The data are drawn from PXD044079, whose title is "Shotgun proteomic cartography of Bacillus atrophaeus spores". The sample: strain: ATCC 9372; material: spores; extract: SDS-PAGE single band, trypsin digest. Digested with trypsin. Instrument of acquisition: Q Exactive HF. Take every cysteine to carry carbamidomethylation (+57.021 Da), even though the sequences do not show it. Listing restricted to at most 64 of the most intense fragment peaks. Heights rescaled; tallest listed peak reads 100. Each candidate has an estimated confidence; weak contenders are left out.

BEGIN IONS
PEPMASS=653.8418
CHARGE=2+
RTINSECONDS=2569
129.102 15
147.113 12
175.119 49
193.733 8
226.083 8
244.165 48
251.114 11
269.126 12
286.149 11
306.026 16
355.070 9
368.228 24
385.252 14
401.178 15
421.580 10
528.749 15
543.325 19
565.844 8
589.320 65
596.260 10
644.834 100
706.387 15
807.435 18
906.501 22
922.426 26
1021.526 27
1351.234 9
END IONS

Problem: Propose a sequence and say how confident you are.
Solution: ERDVTYSAPLR [very strong, 99%]

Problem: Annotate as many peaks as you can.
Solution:
- y1, 175.12
- b2-NH3, 269.13
- b2, 286.15
- y3-NH3, 368.23
- y3, 385.25
- b3, 401.18
- y5, 543.33
- y10²⁺, 589.32
- prec-H2O²⁺, 644.83
- y6, 706.39
- y7, 807.44
- y8, 906.50
- b8, 922.43
- y9, 1021.53

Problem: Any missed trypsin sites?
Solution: Count: 1. Location: after R2.